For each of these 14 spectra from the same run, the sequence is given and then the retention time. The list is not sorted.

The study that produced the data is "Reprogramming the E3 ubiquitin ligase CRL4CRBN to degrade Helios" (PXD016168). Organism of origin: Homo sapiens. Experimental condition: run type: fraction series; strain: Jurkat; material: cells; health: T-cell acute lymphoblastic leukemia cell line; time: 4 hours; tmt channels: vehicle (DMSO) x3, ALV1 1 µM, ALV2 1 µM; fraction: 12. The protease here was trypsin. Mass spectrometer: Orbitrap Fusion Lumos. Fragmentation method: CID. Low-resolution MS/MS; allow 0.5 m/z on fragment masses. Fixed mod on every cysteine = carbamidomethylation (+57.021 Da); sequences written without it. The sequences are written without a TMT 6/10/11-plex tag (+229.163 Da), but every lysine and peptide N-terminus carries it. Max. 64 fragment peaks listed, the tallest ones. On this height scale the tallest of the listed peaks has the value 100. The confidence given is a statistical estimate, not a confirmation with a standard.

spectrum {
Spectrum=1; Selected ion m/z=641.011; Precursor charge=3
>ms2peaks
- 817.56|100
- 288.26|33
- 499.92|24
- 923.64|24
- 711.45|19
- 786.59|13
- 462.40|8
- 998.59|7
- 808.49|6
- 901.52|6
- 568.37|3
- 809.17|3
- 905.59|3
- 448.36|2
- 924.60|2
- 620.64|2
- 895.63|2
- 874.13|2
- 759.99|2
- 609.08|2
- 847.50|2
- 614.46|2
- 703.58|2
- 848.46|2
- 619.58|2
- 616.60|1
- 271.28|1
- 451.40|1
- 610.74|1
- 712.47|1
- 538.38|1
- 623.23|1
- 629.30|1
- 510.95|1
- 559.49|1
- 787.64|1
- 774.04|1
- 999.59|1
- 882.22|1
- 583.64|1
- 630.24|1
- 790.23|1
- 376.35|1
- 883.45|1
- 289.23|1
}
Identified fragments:
288.26  y2 +IR
901.52  y7
998.59  y8 +P
499.92  y8(2+)
568.37  y9(2+) +H
786.59  b5
923.64  b6 +H
462.40  b6(2+)
817.56  b12(2+)
905.59  b6-18
808.49  b12-18(2+)
787.64  b5+i
924.60  b6+i
999.59  y8+i
Sequences that fit:
1. LLNTDHPPCQLDIR (almost certain, 99%)
Recorded at 91.7 min

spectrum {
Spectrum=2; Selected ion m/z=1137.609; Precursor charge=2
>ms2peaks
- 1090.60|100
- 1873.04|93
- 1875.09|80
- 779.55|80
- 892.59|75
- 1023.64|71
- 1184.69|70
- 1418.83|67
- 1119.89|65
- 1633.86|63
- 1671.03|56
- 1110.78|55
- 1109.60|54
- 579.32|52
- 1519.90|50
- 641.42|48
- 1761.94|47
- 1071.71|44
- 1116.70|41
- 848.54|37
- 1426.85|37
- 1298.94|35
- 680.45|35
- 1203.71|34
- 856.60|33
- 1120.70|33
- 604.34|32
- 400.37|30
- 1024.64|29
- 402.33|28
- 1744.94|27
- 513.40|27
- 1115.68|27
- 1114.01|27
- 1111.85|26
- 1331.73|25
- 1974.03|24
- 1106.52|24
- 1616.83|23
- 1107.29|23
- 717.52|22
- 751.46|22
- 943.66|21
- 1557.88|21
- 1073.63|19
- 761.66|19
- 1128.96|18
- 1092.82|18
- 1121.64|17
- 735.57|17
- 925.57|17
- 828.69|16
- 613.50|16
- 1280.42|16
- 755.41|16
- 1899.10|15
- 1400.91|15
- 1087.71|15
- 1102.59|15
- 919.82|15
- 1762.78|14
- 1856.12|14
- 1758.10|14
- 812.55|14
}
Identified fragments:
402.33  y3 +LNR
604.34  y5 +SD
717.52  y6 +L
848.54  y7 +M
1090.60  y9 +NQ
1203.71  y10 +I
1331.73  y11 +Q
1418.83  y12 +S
1519.90  y13 +T
1633.86  y14 +N
1761.94  y15 +Q
1875.09  y16 +L
1974.03  y17 +V
400.37  b2 +AV
513.40  b3 +L
641.42  b4 +Q
755.41  b5 +N
856.60  b6 +T
943.66  b7 +S
1071.71  b8 +Q
1184.69  b9 +I
1298.94  b10 +N
1426.85  b11 +Q
1557.88  b12 +M
1671.03  b13 +L
1758.10  b14 +S
1873.04  b15 +D
1073.63  y9-17
751.46  y13-18(2+)
1616.83  y14-17
1744.94  y15-17
925.57  b7-18
1856.12  b15-17
613.50  a4
828.69  a6
1128.96  precursor-18(2+)
1762.78  y15+i
Sequences that fit:
1. AVLQNTSQINQMLSDLNR (almost certain, 99%)
Recorded at 185.0 min

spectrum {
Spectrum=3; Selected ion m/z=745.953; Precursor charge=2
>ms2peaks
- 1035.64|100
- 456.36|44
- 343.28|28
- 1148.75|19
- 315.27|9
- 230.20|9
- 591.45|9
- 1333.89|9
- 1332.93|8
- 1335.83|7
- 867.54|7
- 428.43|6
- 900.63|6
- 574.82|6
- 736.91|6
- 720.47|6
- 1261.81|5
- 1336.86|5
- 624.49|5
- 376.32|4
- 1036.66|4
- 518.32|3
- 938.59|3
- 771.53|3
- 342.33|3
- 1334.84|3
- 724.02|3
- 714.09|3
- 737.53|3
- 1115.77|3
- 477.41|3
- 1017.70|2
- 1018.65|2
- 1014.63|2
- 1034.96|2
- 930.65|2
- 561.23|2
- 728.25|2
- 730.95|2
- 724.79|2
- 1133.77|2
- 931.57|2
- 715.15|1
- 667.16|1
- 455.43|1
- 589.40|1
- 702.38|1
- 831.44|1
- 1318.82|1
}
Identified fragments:
376.32  y1 +K
477.41  y2 +T
591.45  y3 +N
720.47  y4 +E
867.54  y5 +F
938.59  y6 +A
1035.64  y7 +P
518.32  y7(2+)
1148.75  y8 +L
574.82  y8(2+)
343.28  b1 +L
456.36  b2 +L
624.49  b4 +PA
771.53  b5 +F
900.63  b6 +E
1014.63  b7 +N
1115.77  b8 +T
1017.70  y7-18
315.27  a1
428.43  a2
736.91  precursor-18(2+)
1036.66  y7+i
Sequences that fit:
1. LLPAFENTK (almost certain, 99%)
Recorded at 136.1 min

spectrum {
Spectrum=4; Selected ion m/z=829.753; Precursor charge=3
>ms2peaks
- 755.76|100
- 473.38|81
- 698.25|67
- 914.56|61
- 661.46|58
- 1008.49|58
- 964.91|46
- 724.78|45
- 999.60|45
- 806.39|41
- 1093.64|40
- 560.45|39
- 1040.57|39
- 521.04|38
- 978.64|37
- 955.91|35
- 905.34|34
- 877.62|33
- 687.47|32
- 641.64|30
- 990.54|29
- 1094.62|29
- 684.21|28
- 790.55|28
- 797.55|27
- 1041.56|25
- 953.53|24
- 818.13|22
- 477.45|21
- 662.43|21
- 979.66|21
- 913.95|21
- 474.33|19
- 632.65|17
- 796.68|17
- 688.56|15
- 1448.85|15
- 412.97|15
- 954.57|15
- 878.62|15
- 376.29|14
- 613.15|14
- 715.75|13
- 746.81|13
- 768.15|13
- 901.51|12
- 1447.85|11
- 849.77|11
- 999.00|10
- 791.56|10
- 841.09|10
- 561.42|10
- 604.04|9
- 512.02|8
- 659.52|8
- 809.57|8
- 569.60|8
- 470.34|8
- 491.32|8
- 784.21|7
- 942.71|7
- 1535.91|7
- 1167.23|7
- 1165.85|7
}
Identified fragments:
376.29  y1 +K
473.38  y2 +P
560.45  y3 +S
661.46  y4 +T
790.55  y5 +E
877.62  y6 +S
978.64  y7 +T
1093.64  y8 +D
1447.85  y12
724.78  y12(2+)
768.15  y13(2+) +S
491.32  b2 +TC
687.47  b4 +PV
412.97  b5(2+) +H
953.53  b6 +E
477.45  b6(2+)
1040.57  b7 +S
521.04  b7(2+)
569.60  b8(2+) +P
613.15  b9(2+) +S
641.64  b10(2+) +G
698.25  b11(2+) +I
755.76  b12(2+) +D
849.77  b14(2+) +TS
913.95  b15(2+) +E
964.91  b16(2+) +T
604.04  y9(2+) or b9-18(2+)
632.65  y10(2+) or b10-18(2+)
999.00  y17(2+) or b17-18(2+)
474.33  y2+i
561.42  y3+i
662.43  y4+i
688.56  b4+i
791.56  y5+i
878.62  y6+i
954.57  b6+i
979.66  y7+i
1041.56  b7+i
1094.62  y8+i
Sequences that fit:
1. TCPVHESPSGIDTSETSPK (almost certain, 99%)
Recorded at 38.0 min

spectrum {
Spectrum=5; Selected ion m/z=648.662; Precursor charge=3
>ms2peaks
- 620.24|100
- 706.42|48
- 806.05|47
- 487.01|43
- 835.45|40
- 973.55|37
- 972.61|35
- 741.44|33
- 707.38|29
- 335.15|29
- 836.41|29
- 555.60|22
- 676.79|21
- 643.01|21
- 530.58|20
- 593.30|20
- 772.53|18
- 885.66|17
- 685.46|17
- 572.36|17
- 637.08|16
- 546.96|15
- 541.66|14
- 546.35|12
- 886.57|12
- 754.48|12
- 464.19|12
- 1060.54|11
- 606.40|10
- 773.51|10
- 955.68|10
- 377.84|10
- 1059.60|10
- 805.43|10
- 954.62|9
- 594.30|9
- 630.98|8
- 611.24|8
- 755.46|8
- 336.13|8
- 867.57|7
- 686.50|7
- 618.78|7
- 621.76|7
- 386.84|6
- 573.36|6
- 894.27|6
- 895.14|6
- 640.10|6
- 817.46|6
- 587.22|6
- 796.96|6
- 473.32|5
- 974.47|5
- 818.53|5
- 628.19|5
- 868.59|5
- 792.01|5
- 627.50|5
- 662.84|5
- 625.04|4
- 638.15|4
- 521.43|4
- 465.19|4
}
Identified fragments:
335.15  y2 +CR
464.19  y3 +E
593.30  y4 +E
706.42  y5 +I
835.45  y6 +E
1059.60  y8 +SH
530.58  y8(2+)
473.32  b2 +DQ
572.36  b3 +V
685.46  b4 +L
772.53  b5 +S
972.61  b7 +LS
555.60  b8(2+) +H
620.24  b9(2+) +E
676.79  b10(2+) +I
805.43  b12(2+) +EE
817.46  y6-18
754.48  b5-18
867.57  b6-18
954.62  b7-18
546.35  b8-18(2+)
487.01  b7(2+) or y7(2+)
885.66  b13(2+) or b6
643.01  precursor-18(3+)
465.19  y3+i
573.36  b3+i
594.30  y4+i
686.50  b4+i
707.38  y5+i
773.51  b5+i
Sequences that fit:
1. DQVLSLSHEIEECR (almost certain, 99%)
Recorded at 89.0 min

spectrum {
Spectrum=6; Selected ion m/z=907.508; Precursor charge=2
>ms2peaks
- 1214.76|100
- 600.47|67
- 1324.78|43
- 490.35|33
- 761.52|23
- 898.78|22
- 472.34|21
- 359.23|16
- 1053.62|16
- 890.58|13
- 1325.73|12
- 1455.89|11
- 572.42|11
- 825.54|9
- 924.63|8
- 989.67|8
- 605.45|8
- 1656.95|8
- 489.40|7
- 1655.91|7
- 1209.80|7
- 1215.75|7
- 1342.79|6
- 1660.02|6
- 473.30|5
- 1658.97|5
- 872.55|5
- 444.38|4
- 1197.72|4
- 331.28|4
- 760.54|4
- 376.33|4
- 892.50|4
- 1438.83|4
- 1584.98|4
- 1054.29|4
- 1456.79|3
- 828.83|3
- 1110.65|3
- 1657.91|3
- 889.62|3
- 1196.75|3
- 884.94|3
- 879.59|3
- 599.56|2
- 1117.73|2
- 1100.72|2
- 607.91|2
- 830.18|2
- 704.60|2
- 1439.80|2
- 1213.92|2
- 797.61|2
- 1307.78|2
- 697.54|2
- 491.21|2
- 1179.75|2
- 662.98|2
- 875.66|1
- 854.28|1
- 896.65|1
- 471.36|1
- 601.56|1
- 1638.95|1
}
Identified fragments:
376.33  y1 +K
490.35  y2 +N
605.45  y3 +D
761.52  y5 +GV
890.58  y6 +E
989.67  y7 +V
1117.73  y8 +Q
1214.76  y9 +P
607.91  y9(2+)
1342.79  y10 +Q
1455.89  y11 +L
359.23  b1 +E
472.34  b2 +L
600.47  b3 +Q
697.54  b4 +P
825.54  b5 +Q
924.63  b6 +V
1053.62  b7 +E
1110.65  b8 +G
1209.80  b9 +V
1324.78  b10 +D
872.55  y6-18
1100.72  y8-17
1196.75  y9-18
1197.72  y9-17
1307.78  b10-17
331.28  a1
444.38  a2
572.42  a3
898.78  precursor-18(2+)
491.21  y2+i
601.56  b3+i
1215.75  y9+i
1456.79  y11+i
Sequences that fit:
1. ELQPQVEGVDNK (almost certain, 99%)
Recorded at 63.7 min

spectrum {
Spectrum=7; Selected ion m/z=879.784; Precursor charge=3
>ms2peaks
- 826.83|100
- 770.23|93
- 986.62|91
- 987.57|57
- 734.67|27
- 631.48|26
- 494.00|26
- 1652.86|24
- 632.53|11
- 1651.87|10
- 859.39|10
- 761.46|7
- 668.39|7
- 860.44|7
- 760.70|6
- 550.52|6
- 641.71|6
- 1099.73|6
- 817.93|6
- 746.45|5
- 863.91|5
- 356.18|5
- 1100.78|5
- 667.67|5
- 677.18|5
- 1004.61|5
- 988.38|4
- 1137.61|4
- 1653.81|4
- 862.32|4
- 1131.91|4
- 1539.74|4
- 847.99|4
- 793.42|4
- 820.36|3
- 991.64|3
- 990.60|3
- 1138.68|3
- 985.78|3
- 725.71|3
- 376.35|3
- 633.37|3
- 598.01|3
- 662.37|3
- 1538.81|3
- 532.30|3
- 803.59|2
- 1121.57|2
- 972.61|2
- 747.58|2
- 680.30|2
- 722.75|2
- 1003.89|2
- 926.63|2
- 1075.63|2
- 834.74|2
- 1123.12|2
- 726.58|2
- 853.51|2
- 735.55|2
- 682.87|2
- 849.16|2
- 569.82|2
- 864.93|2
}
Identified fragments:
376.35  y1 +K
631.48  y4 +PSA
986.62  y7 +PEE
494.00  y7(2+)
1099.73  y8 +L
550.52  y8(2+)
532.30  b3 +NGM
746.45  b5 +TL
859.39  b6 +L
990.60  b7 +M
1137.61  b8 +M(ox)
734.67  b12(2+)
1538.81  b13 +A
770.23  b13(2+)
1651.87  b14 +L
826.83  b14(2+)
972.61  b7-18
632.53  y4+i
747.58  b5+i
860.44  b6+i
987.57  y7+i
1100.78  y8+i
Sequences that fit:
1. NGMTLLMM(ox)GSADALPEEPSAK (highly likely, 90%)
2. NGMTLLM(ox)MGSADALPEEPSAK (less likely, 10%)
Recorded at 169.9 min

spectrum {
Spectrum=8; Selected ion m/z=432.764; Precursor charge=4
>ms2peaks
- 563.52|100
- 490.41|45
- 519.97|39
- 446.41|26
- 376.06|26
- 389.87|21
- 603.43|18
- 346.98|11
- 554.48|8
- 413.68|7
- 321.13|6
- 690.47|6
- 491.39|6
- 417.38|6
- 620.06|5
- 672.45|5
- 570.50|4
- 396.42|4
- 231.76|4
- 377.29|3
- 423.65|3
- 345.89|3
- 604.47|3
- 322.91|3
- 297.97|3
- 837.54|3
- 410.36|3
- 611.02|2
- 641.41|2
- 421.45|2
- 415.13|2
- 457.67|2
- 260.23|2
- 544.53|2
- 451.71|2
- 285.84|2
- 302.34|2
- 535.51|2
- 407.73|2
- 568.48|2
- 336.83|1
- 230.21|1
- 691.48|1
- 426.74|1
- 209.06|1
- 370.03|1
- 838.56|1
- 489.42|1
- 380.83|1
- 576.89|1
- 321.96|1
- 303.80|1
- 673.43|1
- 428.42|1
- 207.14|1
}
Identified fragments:
570.50  y3 +HGK
641.41  y4 +A
389.87  y5(2+) +H
446.41  y6(2+) +L
519.97  y7(2+) +F
346.98  y7(3+)
563.52  y8(2+) +S
376.06  y8(3+)
620.06  y9(2+) +L
377.29  b1 +F
490.41  b2 +I
603.43  b3 +L
690.47  b4 +S
837.54  b5 +F
554.48  y8-18(2+)
611.02  y9-18(2+)
672.45  b4-18
410.36  b5-18(2+)
491.39  b2+i
604.47  b3+i
673.43  b4-18+i
691.48  b4+i
838.56  b5+i
Sequences that fit:
1. FILSFLHAHGK (almost certain, 99%)
Recorded at 162.3 min

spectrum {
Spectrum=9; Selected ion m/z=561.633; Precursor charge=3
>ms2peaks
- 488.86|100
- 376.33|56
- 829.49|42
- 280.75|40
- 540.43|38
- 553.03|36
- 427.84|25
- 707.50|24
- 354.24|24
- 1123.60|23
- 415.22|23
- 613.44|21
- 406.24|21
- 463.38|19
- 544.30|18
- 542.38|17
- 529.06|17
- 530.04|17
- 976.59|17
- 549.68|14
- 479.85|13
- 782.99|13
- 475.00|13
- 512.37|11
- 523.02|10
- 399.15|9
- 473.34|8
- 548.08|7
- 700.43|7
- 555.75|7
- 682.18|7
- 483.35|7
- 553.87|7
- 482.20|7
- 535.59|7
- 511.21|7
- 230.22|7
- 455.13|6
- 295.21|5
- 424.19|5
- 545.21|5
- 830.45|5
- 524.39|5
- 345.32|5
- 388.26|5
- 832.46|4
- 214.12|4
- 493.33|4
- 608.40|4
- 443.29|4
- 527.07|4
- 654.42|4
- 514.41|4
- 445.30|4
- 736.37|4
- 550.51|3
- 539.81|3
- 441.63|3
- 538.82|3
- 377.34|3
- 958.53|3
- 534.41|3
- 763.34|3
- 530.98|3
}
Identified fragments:
376.33  y1 +K
463.38  y2 +S
280.75  y3(2+) +P
707.50  y4 +M(ox)
354.24  y4(2+)
427.84  y5(2+) +F
388.26  b2 +AS
613.44  b4 +PQ
700.43  b5 +S
829.49  b6 +E
415.22  b6(2+)
976.59  b7 +F
488.86  b7(2+)
1123.60  b8 +M(ox)
654.42  b10(2+) +PS
445.30  y2-18
542.38  y3-18
406.24  b6-18(2+)
958.53  b7-18
479.85  b7-18(2+)
377.34  y1+i
830.45  b6+i
Sequences that fit:
1. ASPQSEFM(ox)PSK (almost certain, 99%)
Recorded at 47.4 min

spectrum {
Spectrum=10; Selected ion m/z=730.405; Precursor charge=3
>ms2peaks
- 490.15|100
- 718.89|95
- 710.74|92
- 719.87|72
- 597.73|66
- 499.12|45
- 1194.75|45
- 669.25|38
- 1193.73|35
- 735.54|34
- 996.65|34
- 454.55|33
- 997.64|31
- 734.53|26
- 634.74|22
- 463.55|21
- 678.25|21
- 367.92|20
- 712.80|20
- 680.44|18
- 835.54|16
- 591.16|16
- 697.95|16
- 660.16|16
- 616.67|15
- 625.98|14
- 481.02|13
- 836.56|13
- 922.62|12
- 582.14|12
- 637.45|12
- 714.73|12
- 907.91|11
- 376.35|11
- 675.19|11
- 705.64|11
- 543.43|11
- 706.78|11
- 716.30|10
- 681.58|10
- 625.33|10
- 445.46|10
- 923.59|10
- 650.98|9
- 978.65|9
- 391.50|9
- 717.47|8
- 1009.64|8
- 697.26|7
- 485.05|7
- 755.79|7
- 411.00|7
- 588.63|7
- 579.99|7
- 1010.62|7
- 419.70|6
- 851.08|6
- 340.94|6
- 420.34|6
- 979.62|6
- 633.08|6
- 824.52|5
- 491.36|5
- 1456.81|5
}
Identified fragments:
376.35  y1 +K
637.45  y3 +FN
734.53  y4 +P
367.92  y4(2+)
835.54  y5 +T
922.62  y6 +S
1009.64  y7 +S
1193.73  y9 +PS
597.73  y9(2+)
633.08  y10(2+) +A
755.79  y13(2+) +TGS
543.43  b3 +TVL
680.44  b4 +H
340.94  b4(2+)
391.50  b5(2+) +T
419.70  b6(2+) +G
463.55  b7(2+) +S
996.65  b8 +A
499.12  b8(2+)
591.16  b10(2+) +PS
634.74  b11(2+) +S
678.25  b12(2+) +S
907.91  b16(2+)
978.65  b8-18
625.33  b11-18(2+)
681.58  b4+i
979.62  b8-18+i
Sequences that fit:
1. TVLHTGSAPSSSTPFNK (almost certain, 99%)
Recorded at 67.8 min

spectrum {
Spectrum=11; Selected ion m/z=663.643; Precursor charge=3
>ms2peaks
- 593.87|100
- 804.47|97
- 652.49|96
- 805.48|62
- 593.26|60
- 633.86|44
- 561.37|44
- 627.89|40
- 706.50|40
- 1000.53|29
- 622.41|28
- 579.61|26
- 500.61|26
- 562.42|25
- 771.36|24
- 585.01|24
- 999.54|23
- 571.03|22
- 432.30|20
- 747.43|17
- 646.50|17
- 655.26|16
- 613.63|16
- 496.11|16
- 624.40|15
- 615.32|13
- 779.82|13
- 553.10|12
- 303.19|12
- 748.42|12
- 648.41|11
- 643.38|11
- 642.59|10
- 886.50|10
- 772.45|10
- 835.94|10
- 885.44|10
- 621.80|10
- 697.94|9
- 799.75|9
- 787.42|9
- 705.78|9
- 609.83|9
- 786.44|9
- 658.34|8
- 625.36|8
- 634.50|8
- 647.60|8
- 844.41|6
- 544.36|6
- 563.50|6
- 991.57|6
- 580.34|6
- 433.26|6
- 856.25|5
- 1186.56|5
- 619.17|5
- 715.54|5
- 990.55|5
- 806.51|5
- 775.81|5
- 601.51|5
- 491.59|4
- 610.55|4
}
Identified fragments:
303.19  y2 +QR
432.30  y3 +E
561.37  y4 +E
747.43  y6 +SV
804.47  y7 +G
990.55  y8 +W
496.11  y8(2+)
553.10  y9(2+) +N
609.83  y10(2+) +N
624.40  b3 +YCA
771.36  b4 +F
885.44  b5 +N
999.54  b6 +N
593.26  b7(2+) +W
621.80  b8(2+) +G
643.38  y5-17
786.44  y7-18
787.42  y7-17
433.26  y3+i
625.36  b3+i
772.45  b4+i
805.48  y7+i
Sequences that fit:
1. YCAFNNWGSVEEQR (almost certain, 99%)
Recorded at 101.8 min

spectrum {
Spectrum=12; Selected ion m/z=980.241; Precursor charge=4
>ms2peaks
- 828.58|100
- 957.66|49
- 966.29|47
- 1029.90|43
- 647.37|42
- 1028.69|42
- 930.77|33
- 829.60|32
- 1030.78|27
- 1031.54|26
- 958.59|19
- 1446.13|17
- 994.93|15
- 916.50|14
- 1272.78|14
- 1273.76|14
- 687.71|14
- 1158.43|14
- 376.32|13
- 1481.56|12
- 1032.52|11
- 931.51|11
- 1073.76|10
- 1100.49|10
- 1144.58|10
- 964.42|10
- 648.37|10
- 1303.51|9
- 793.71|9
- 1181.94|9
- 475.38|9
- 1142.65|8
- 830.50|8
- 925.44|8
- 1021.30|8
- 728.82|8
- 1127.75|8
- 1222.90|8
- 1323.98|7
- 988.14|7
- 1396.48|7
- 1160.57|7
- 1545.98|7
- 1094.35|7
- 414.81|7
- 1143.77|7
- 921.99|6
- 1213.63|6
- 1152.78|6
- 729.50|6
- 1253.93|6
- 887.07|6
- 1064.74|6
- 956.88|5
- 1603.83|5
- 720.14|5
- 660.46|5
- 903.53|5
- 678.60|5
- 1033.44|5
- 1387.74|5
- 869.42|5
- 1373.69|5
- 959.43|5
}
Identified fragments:
376.32  y1 +K
475.38  y2 +V
660.46  y4 +NA
828.58  y6 +PA
414.81  y6(2+)
957.66  y7 +E
1028.69  y8 +A
1127.75  y9 +V
887.07  y16(2+)
966.29  y18(2+) +AS
1094.35  y21(2+) +QAG
1158.43  y22(2+) +Q
1222.90  y23(2+) +E
1323.98  y25(2+) +TT
647.37  b5
1144.58  b10
1272.78  b11 +Q
1373.69  b12 +T
1603.83  b14 +TE
1073.76  b20(2+)
1152.78  b22(2+) +AS
1303.51  b25(2+) +MAV
1396.48  b27(2+) +DA
1446.13  b28(2+) +V
1481.56  b29(2+) +A
1545.98  b30(2+) +E
1213.63  y23-18(2+)
1064.74  b20-18(2+)
930.77  y17(2+) or b16(2+)
994.93  y19(2+) or b18(2+)
1029.90  b19(2+) or y20(2+)
648.37  b5+i
829.60  y6+i
958.59  y7+i
1273.76  b11+i
Sequences that fit:
1. GGSSEPGTELQTTEQQAGASASMAVDAVAEPANAVK (almost certain, 99%)
Recorded at 163.3 min

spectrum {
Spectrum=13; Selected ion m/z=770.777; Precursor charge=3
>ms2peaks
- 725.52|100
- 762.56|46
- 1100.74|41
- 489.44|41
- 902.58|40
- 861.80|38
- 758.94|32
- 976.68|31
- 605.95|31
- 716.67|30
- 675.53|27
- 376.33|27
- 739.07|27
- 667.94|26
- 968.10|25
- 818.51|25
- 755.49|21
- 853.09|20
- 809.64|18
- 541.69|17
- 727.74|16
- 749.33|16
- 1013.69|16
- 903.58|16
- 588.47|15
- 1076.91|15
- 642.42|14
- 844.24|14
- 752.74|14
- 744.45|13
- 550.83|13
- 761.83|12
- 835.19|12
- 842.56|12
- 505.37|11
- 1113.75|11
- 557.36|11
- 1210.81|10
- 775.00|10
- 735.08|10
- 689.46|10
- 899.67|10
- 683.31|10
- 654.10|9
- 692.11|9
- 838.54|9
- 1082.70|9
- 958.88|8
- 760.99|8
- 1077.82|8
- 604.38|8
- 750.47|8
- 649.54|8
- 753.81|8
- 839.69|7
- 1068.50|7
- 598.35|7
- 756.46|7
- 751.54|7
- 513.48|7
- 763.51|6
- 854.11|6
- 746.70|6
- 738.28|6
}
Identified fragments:
376.33  y1 +K
489.44  y2 +L
588.47  y3 +V
675.53  y4 +S
762.56  y5 +S
976.68  y7 +DV
1113.75  y8 +H
1210.81  y9 +P
605.95  y9(2+)
649.54  y10(2+) +S
735.08  y12(2+) +GN
835.19  y14(2+) +LS
513.48  b3 +ALV
642.42  b4 +E
755.49  b5 +L
842.56  b6 +S
1013.69  b8 +GN
1100.74  b9 +S
550.83  b9(2+)
667.94  b11(2+) +PH
725.52  b12(2+) +D
775.00  b13(2+) +V
818.51  b14(2+) +S
968.10  b17(2+) +SVL
1082.70  b9-18
716.67  b12-18(2+)
809.64  b14-18(2+)
853.09  b15-18(2+)
902.58  b16-18(2+)
557.36  y8(2+) or y14(3+)
861.80  y6 or b15(2+)
899.67  y15(2+) or b7
756.46  b5+i
763.51  y5+i
Sequences that fit:
1. ALVELSGNSPHDVSSVLK (almost certain, 99%)
Recorded at 127.7 min

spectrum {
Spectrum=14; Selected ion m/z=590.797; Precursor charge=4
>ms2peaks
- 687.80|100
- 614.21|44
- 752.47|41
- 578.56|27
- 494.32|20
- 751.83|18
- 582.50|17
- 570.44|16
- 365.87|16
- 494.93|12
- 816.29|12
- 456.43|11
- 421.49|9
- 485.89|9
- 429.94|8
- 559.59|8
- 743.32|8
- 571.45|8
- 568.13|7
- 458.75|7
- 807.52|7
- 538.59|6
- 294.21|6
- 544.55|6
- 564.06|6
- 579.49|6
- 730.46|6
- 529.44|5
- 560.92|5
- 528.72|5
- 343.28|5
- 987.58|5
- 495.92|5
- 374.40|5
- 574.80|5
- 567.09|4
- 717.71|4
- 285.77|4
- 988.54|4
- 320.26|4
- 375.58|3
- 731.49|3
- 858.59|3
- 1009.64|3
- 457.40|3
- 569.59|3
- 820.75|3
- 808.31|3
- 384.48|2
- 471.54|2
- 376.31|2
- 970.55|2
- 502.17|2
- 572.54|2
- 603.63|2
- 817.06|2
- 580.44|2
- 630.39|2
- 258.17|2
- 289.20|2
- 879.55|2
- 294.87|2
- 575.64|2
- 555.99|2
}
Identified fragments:
528.72  y8(2+)
578.56  y9(2+) +V
614.21  y10(2+) +A
687.80  y11(2+) +F
751.83  y12(2+) +E
816.29  y13(2+) +Q
1009.64  y16(2+) +LNC
343.28  b1 +L
456.43  b2 +L
570.44  b3 +N
730.46  b4 +C
365.87  b4(2+)
858.59  b5 +Q
429.94  b5(2+)
987.58  b6 +E
494.32  b6(2+)
457.40  b2+i
571.45  b3+i
731.49  b4+i
988.54  b6+i
Sequences that fit:
1. LLNCQEFAVDLEHHSYR (almost certain, 99%)
Recorded at 117.0 min